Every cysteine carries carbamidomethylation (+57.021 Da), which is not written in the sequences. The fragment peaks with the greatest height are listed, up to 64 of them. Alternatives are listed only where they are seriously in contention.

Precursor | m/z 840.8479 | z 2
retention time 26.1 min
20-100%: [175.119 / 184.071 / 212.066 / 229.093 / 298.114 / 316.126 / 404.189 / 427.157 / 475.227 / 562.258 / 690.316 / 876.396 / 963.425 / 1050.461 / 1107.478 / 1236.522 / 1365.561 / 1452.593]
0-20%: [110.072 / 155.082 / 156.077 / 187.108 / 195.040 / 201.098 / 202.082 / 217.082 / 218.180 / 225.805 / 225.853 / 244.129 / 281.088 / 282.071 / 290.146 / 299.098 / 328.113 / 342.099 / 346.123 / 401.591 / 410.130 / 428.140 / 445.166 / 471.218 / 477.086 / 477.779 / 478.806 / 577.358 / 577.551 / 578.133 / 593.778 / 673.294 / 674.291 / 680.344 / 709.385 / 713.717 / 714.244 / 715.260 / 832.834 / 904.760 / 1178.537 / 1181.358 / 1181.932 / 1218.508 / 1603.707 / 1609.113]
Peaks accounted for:
- 175.12: y1
- 290.15: y2
- 404.19: y3
- 475.23: y4
- 562.26: y5
- 690.32: y6
- 876.40: y7
- 963.43: y8
- 1050.46: y9
- 1107.48: y10
- 1236.52: y11
- 1365.56: y12
- 1452.59: y13
- 229.09: b2
- 316.13: b3
- 445.17: b4
- 673.29: y6-NH3
- 1218.51: y11-H2O
- 212.07: b2-NH3
- 298.11: b3-H2O
- 299.10: b3-NH3
- 427.16: b4-H2O
- 428.14: b4-NH3
- 201.10: a2
- 184.07: internal NS-H2O
- 202.08: internal NS
- 217.08: internal SE
- 328.11: internal SEE-H2O
- 346.12: internal SEE
Matches: {"NNSEEGSSWQSANDR": "firm, 99%"}
Modified residues: none; Molecular formula: C65H97N23O30; Mass error: +2.4 ppm; Bond coverage: 13 of 14; Measured neutral mass: 1679.681 Da; Order not fixed by the main ion series: none

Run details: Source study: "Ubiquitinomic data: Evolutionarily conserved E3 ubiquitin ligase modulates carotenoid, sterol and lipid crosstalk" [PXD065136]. Origin (species): Phaffia rhodozyma. The peptides come from proteins digested with trypsin. Which instrument and fragmentation? Q Exactive HF-X and HCD.